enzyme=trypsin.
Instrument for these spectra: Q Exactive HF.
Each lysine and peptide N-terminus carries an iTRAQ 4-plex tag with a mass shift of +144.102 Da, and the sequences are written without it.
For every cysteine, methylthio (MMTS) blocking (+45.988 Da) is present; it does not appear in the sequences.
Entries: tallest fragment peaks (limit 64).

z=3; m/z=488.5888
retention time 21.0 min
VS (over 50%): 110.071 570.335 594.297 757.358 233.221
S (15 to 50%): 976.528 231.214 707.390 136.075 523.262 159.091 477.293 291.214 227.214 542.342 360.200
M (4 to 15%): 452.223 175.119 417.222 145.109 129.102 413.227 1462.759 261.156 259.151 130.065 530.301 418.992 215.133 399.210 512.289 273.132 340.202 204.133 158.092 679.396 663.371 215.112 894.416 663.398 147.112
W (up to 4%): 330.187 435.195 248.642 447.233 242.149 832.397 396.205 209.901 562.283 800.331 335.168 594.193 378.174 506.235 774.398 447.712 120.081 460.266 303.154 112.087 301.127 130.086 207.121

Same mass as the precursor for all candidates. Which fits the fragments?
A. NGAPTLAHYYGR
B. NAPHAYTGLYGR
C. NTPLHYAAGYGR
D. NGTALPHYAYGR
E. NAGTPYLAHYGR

Best fit: C
Matched b and y fragment ions: 2 for A, 3 for B, 11 for C, 3 for D and 3 for E.

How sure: 99%
What each peak is: 110.071 immonium H | 570.335 b4 | 594.297 y6 | 757.358 y7 | 707.390 b5 | 136.075 immonium Y | 523.262 y5 | 542.342 a4 | 360.200 b2 | 452.223 y4 | 175.119 y1 | 145.109 whole tag | 259.151 b1 | 273.132 int(HY-CO) | 158.092 y1-NH3 | 679.396 a5 | 215.112 y2-NH3 | 894.416 y8 | 435.195 y4-NH3 | 378.174 y3-NH3 | 506.235 y5-NH3 | 447.712 y8++ | 112.087 immonium R-NH3 | 301.127 int(HY)